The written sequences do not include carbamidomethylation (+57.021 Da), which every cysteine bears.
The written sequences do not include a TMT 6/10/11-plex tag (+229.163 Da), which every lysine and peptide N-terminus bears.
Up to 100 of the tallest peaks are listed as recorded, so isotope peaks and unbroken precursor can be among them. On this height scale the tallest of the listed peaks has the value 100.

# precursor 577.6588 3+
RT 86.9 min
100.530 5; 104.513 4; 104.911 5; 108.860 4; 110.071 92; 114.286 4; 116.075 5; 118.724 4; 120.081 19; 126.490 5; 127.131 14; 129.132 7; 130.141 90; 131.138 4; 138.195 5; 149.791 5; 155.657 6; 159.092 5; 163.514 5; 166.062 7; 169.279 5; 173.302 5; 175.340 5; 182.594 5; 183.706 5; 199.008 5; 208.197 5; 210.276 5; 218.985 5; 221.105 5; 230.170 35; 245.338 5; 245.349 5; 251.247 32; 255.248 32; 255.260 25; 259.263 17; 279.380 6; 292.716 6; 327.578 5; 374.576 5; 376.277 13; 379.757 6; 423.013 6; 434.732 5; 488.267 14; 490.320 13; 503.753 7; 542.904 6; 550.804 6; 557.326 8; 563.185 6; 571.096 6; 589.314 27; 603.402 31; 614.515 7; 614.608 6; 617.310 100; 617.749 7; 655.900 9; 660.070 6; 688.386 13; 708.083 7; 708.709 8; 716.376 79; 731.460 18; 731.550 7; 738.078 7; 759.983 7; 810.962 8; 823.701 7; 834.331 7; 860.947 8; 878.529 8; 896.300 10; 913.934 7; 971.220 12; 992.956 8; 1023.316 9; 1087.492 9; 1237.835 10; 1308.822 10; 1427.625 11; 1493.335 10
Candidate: GSNEVHFQLNK
Est. probability: 99%
Could also be: none in contention
Modified residues: only the fixed ones
Formula: C71[13C]8H125N19[15N]2O22
Calculated mass: 1729.9517 Da
Share of listed intensity explained: 53%
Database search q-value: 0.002
Ions assigned:
* 110.071 = immonium H
* 120.081 = immonium F
* 127.131 = tag reporter
* 129.132 = tag reporter
* 130.141 = tag reporter
* 131.138 = tag reporter
* 230.170 = tag ion
* 376.277 = y1
* 488.267 = b3
* 490.320 = y2
* 589.314 = a4
* 603.402 = y3
* 617.310 = b4
* 688.386 = a5
* 716.376 = b5
* 731.460 = y4
* 878.529 = y5

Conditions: Sample: Mytilus galloprovincialis. Enzyme: trypsin. The instrument was LTQ Orbitrap Elite.